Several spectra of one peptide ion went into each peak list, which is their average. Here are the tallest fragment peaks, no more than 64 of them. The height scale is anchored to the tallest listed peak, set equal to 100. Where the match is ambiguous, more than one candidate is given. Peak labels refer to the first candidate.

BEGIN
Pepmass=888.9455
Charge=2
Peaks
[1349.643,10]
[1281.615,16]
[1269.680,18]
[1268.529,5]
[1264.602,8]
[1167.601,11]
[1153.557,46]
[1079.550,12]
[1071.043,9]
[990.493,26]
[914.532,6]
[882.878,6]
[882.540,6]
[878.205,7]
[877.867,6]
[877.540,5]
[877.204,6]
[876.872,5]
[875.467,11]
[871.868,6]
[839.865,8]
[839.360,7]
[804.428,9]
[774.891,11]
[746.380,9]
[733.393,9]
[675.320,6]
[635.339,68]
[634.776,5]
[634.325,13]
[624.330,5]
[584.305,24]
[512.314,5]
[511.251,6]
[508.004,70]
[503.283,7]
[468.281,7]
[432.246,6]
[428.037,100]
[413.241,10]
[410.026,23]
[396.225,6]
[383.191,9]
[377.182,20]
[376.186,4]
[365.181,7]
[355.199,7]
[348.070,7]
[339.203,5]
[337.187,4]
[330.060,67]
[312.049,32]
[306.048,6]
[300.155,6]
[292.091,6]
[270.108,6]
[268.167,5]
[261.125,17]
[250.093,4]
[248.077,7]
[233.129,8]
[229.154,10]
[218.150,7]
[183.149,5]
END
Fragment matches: 218.150 y2, 268.167 internal GPL, 270.108 internal DGP, 339.203 internal PLQ, 355.199 a4, 365.181 b4-H2O, 383.191 b4, 396.225 internal GPLQ, 432.246 y4, 503.283 y5, 624.330 b6, 634.325 y6, 733.393 y7, 746.380 y14(2+), 774.891 y15(2+), 804.428 y8, 875.467 y9, 990.493 y10, 1153.557 y11, 1281.615 y12
Peptide call: IDGPLQYDAAVMADVAK
Reliability: 0.99
Molecular formula: C78H125N19O26S; Theoretical neutral mass: 1775.8764 Da; Protein's organism: Escherichia coli; Residues whose order the peaks leave open: I1-D2, D14-V15, A16-K17

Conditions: The sample was sourced from Escherichia coli. The fragmentation method was HCD.